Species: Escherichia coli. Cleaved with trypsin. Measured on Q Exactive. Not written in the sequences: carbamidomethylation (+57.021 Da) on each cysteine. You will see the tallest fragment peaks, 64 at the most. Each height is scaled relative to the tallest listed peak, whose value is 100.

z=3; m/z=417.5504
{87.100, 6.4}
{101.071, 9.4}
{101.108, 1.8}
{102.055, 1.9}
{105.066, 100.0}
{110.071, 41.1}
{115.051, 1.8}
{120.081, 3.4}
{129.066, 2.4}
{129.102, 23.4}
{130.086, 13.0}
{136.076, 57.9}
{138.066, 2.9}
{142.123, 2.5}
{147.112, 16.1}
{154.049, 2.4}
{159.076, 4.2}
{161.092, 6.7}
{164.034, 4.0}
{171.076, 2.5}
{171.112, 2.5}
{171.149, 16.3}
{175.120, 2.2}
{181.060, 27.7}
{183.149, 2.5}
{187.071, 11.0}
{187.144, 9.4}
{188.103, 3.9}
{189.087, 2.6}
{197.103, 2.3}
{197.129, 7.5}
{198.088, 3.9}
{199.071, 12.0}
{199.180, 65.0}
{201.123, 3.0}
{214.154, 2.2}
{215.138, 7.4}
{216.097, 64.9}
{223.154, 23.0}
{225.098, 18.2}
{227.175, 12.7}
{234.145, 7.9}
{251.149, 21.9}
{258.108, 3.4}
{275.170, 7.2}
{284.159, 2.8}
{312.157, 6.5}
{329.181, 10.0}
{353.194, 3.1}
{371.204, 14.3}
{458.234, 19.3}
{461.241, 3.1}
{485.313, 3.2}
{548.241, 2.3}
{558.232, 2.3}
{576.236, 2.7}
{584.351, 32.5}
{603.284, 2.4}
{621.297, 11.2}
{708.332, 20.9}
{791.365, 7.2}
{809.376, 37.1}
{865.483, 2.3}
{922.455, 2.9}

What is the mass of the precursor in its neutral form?
Neutral mass: 1249.629 Da; formula: (m/z − 1.00728) × 3.

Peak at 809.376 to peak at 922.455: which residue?
The gap equals 113.079 and corresponds to leucine or isoleucine (L/I), which has a residue mass of 113.084.

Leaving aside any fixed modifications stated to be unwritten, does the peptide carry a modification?
None.

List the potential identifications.
SQLITSYSHSK, very high

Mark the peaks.
199.180  int LI-CO
216.097  b2
136.076  imm(Y)
110.071  imm(H)
809.376  y7
129.102  y1-H2O
708.332  y6
458.234  y4
225.098  int SH
147.112  y1
371.204  y3
130.086  y1-NH3
227.175  int LI
199.071  b2-NH3
621.297  y5
329.181  b3
187.144  int IT-CO
101.071  imm(Q)
234.145  y2
197.129  int IT-H2O
215.138  int IT
791.365  y7-H2O
161.092  int TS-CO
312.157  b3-NH3
188.103  a2
198.088  b2-H2O
353.194  y3-H2O
922.455  y8
189.087  int TS
171.076  int TS-H2O
603.284  y5-H2O
197.103  int SH-CO
101.108  imm(K)

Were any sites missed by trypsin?
Zero.